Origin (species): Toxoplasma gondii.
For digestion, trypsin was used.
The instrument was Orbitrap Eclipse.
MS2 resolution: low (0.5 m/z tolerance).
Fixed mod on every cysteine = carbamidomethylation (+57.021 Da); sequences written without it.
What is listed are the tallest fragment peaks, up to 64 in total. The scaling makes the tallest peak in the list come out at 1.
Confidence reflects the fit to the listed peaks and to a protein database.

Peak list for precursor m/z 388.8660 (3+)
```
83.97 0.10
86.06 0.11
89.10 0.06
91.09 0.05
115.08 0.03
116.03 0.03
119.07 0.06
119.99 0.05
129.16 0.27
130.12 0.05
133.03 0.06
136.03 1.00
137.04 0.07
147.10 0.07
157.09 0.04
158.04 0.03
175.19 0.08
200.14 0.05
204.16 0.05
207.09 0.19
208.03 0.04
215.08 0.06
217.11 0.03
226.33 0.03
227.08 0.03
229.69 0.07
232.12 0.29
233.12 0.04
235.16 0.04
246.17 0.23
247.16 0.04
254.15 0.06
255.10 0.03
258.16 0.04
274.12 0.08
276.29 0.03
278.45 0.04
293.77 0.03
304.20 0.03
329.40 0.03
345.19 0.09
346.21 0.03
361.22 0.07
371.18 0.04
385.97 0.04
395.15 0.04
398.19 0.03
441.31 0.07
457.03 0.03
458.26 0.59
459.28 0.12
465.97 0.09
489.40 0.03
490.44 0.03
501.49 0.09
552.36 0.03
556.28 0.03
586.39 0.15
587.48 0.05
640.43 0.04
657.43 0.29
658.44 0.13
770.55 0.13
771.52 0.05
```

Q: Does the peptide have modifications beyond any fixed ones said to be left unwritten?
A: No, none.

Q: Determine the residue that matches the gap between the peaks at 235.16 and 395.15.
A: With a residue mass of 160.03, cysteine (C) with carbamidomethylation matches the gap of 159.99.

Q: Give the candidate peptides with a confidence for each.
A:
1. YACLAKPEGR: 0.99

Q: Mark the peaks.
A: 86.06 (imm. L/I); 136.03 (imm. Y); 175.19 (y1); 207.09 (a2); 217.11 (b2-H2O); 232.12 (y2); 235.16 (b2); 293.77 (y5 2+); 345.19 (b6-H2O 2+); 361.22 (y3); 385.97 (y7 2+); 395.15 (b3); 458.26 (y4); 459.28 (y4 iso1); 465.97 (y8 2+); 501.49 (y9 2+); 586.39 (y5); 587.48 (y5 iso1); 657.43 (y6); 658.44 (y6 iso1); 770.55 (y7); 771.52 (y7 iso1)

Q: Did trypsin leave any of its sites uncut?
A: Missed cleavages: none.

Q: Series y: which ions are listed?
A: y1, y2, y3, y4, y5, y6, y7, y8 and y9.

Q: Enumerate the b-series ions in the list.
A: b2 and b3.